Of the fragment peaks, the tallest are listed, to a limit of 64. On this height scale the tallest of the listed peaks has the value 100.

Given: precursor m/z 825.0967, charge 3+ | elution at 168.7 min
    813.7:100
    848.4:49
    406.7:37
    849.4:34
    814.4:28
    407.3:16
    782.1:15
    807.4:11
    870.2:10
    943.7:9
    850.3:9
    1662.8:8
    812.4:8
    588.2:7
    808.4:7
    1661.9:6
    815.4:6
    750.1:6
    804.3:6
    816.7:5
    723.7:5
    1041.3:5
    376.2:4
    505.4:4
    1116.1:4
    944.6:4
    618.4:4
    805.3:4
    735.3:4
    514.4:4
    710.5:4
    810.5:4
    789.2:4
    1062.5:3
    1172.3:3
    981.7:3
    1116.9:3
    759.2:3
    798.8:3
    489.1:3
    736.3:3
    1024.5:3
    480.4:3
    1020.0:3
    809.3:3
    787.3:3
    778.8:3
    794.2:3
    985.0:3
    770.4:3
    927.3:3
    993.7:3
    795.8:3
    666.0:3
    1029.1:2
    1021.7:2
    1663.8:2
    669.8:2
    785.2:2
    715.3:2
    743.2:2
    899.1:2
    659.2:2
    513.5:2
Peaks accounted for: 376.2 y1 | 505.4 y2 | 618.4 y3 | 812.4 y5 | 406.7 y5^2 | 480.4 y6^2 | 813.7 y12^2 | 870.2 y13^2 | 943.7 y14^2 | 489.1 b4 | 588.2 b5 | 735.3 b6 | 848.4 b7 | 1661.9 b14 | 985.0 b17^2 | 849.4 b7+i | 1662.8 b14+i
Shortlist:
#1 EDPFVFIPEDDPLFPPIEK[TMT6plex] (firm, 99%)
Modified residues: a TMT 6/10/11-plex tag on K19 | Monoisotopic mass: 2472.2667 Da | Mass error: +0.6 ppm | Matched intensity: 57% | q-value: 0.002 | From protein: RNA cytosine C(5)-methyltransferase NSUN2 (NSUN2, Q08J23) | Precursor neutral mass: 2472.268 Da

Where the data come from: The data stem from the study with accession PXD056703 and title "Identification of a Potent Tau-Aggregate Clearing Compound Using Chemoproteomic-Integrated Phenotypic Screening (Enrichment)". Taxonomy: Homo sapiens. The sample: strain: SH-SY5Y; material: cell lysate; extract: streptavidin enrichment of probe-labelled proteins. The sample was digested using trypsin. Instrument: Orbitrap Fusion Lumos, CID. MS2 resolution: low (0.5 m/z tolerance).